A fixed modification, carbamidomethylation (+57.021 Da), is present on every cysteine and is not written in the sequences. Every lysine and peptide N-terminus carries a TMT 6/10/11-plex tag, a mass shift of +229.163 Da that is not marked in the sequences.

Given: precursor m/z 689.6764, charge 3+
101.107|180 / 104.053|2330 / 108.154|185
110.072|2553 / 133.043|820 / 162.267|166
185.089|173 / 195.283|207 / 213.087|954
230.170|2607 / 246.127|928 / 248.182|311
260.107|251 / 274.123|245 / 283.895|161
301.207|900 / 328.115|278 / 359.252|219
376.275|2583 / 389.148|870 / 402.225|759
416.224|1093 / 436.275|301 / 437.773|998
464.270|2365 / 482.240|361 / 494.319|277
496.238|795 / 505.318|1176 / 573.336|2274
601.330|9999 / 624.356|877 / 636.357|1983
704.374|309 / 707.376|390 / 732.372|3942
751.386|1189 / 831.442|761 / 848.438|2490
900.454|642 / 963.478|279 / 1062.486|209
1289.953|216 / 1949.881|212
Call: AYHMVCLDPDMEK - 99%
Precursor mass error: +1.6 ppm | Share of listed intensity explained: 88% | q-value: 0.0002 | Protein match: Chromodomain-helicase-DNA-binding protein 4 (CHD4, Q14839) | Measured neutral mass: 2066.007 Da | Order not shown by the fragments: none
Fragment assignments:
101.107|180 = ? / 104.053|2330 = immonium M / 108.154|185 = ?
110.072|2553 = immonium H / 133.043|820 = immonium C(cam) / 162.267|166 = ?
185.089|173 = ? / 195.283|207 = ? / 213.087|954 = int(DP)
230.170|2607 = whole tag / 246.127|928 = int(CL-CO) / 248.182|311 = ?
260.107|251 = int(VC) / 274.123|245 = int(CL) / 283.895|161 = ?
301.207|900 = b1 / 328.115|278 = int(DPD) / 359.252|219 = y1-NH3
376.275|2583 = y1 / 389.148|870 = int(CLD) / 402.225|759 = ?
416.224|1093 = b5 2+ / 436.275|301 = a2 / 437.773|998 = ?
464.270|2365 = b2 / 482.240|361 = y6 2+ / 494.319|277 = ?
496.238|795 = b6 2+ / 505.318|1176 = y2 / 573.336|2274 = a3
601.330|9999 = b3 / 624.356|877 = ? / 636.357|1983 = y3
704.374|309 = a4 / 707.376|390 = ? / 732.372|3942 = b4
751.386|1189 = y4 / 831.442|761 = b5 / 848.438|2490 = y5
900.454|642 = ? / 963.478|279 = ? / 1062.486|209 = ?
1289.953|216 = ? / 1949.881|212 = ?

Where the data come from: Sample source (organism): Homo sapiens. Recorded for this sample: material: secretome (cell culture supernatant). Enzyme: trypsin. The peptides were measured on Q Exactive.